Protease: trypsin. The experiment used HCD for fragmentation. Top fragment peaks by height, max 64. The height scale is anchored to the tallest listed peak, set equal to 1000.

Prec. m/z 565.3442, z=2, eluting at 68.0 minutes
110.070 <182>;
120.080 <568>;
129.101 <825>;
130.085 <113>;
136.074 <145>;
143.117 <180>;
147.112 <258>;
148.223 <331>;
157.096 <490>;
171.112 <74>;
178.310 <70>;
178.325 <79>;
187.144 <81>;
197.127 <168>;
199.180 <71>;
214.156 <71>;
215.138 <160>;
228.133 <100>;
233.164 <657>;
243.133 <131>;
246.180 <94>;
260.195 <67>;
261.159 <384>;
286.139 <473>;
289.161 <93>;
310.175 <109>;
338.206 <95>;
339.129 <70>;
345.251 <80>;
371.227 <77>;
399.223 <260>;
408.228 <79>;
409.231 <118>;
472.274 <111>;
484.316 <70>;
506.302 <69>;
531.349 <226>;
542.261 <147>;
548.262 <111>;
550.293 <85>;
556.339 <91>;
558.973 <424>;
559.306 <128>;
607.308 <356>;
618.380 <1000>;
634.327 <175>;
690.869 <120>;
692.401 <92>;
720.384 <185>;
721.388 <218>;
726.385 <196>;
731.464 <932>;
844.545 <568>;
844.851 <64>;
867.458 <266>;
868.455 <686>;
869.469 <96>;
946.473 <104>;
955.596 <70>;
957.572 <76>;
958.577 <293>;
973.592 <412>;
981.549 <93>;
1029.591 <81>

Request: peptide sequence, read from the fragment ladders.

Precursor: m/z 565.3442; charge: 2+; neutral mass: 1128.674 Da.

y series | from C-terminus | start H2O + H+ (19.018):
y1 147.112: +128.094 = K
y2 246.180: +99.068 = V
y3 345.251: +99.071 = V
y(n) 531.349: +186.098 = a gap that fits W, or S + V (order open)
y(n) 618.380: +87.031 = S
y(n) 731.464: +113.084 = L/I
y(n) 844.545: +113.081 = L/I
y(n) 973.592: +129.047 = E
From the last y ion to the whole peptide (MH+): 156.09 = a gap that fits R, or G + V (order open)

Series: b; read from: N-terminus; start: a proton (1.007):
b(n) 157.096: +156.089 = a gap that fits R, or G + V (order open)
b(n) 286.139: +129.043 = E
b(n) 399.223: +113.084 = L/I

What the steps support is (156.089 Da)ELLS(186.098 Da)VVK; they leave the rest open. Mass does not tell L from I, so L stands for either.

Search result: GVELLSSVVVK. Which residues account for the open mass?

GV weighs 156.090, for the gap of 156.089.
SV weighs 186.100, for the gap of 186.098.
The whole peptide comes to 1128.675 Da, against 1128.674 measured.

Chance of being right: 99%
Marked peaks:
  129.101 a2
  130.085 y1-NH3
  147.112 y1
  157.096 b2
  215.138 internal EL-CO
  243.133 internal EL
  246.180 y2
  286.139 b3
  345.251 y3
  371.227 a4
  399.223 b4
  531.349 y5
  556.339 precursor-H2O++
  618.380 y6
  731.464 y7
  844.545 y8
  973.592 y9